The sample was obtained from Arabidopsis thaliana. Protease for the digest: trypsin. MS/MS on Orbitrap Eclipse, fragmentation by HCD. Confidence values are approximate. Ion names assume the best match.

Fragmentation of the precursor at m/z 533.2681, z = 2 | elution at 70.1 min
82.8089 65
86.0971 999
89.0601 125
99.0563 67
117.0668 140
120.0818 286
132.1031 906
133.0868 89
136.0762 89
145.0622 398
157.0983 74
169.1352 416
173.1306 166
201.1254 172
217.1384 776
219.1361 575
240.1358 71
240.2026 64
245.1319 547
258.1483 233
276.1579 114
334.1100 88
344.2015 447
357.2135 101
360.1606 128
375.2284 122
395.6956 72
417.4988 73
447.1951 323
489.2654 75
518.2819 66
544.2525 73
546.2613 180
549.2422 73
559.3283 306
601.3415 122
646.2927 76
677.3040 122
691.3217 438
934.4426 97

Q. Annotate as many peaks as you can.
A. y1 +L = 132.1031 | y2 +S = 219.1361 | y3 +G = 276.1579 | y4 +V = 375.2284 | b2 +IM = 245.1319 | b4 +SD = 447.1951 | b5 +P = 544.2525 | b6 +F = 691.3217 | b9 +VGS = 934.4426 | y2-H2O = 201.1254 | y3-H2O = 258.1483 | y4-H2O = 357.2135 | y6-H2O = 601.3415 | a2 = 217.1384 | internal GS-CO = 117.0668 | internal GS = 145.0622 | internal VG = 157.0983 | internal MSD = 334.1100 | internal PFV = 344.2015 | internal DPF = 360.1606 | imm. L/I = 86.0971 | imm. F = 120.0818

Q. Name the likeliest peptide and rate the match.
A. IMSDPFVGSL [99%]